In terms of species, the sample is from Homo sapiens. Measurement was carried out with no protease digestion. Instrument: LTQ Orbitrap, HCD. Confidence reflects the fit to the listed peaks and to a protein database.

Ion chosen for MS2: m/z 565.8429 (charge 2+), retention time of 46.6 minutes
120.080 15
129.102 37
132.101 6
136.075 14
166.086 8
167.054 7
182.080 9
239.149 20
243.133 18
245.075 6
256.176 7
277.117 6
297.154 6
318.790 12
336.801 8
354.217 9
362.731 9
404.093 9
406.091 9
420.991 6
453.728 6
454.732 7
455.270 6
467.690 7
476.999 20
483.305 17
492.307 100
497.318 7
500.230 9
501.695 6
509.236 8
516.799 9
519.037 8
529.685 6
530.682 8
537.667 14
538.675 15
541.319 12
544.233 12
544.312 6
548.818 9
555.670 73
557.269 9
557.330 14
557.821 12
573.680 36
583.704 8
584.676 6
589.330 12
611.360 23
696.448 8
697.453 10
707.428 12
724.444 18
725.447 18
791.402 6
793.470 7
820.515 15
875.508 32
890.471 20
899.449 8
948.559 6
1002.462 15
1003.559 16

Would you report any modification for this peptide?
No, nothing to report.

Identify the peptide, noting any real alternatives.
{"VRAQIRLQF": "99%"}

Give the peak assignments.
166.086 is y1 | 875.508 is y7 | 256.176 is b2 | 455.270 is b4 | 362.731 is b6 2+ | 483.305 is b8 2+ | 277.117 is y2-NH3 | 239.149 is b2-NH3 | 707.428 is b6-NH3 | 354.217 is b6-NH3 2+ | 820.515 is b7-NH3 | 948.559 is b8-NH3 | 557.330 is p-NH3 2+ | 120.080 is imm F

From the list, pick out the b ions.
b2, b4, b6 and b8.

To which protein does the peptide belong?
DNA repair protein RAD50 (RAD50, Q92878), residues 78 to 86.